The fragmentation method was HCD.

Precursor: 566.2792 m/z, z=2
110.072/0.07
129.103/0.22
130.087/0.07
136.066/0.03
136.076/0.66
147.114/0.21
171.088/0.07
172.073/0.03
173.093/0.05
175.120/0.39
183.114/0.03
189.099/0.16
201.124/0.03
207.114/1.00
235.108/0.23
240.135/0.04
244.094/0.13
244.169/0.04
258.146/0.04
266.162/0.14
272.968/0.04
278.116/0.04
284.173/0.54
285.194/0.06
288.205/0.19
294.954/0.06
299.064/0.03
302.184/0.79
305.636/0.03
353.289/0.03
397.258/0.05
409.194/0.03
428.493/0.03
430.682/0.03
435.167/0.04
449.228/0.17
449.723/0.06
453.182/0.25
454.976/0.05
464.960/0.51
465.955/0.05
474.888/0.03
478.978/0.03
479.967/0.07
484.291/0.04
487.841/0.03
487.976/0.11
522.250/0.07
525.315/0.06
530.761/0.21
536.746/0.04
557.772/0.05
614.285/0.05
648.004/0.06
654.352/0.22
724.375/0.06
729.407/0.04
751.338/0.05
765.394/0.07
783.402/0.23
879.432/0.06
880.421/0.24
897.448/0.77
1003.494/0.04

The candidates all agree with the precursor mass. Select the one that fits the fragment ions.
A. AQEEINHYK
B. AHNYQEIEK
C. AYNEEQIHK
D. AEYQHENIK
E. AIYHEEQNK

C: AYNEEQIHK. Matched fragment ions of the b and y series: 2 for A, 2 for B, 10 for C, 2 for D and 3 for E.

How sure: 99%
Ions assigned: 207.114 [a2] | 897.448 [y7] | 136.076 [immonium Y] | 284.173 [y2] | 880.421 [y7-17] | 235.108 [b2] | 783.402 [y6] | 654.352 [y5] | 129.103 [y1-18] | 530.761 [y8(2+)] | 147.114 [y1] | 449.228 [y7(2+)] | 266.162 [y2-18] | 244.094 [internal NE] | 110.072 [immonium H] | 130.087 [y1-17] | 522.250 [y8-17(2+)] | 765.394 [y6-18] | 879.432 [y7-18] | 525.315 [y4] | 557.772 [p-17(2+)] | 397.258 [y3] | 278.116 [internal YN]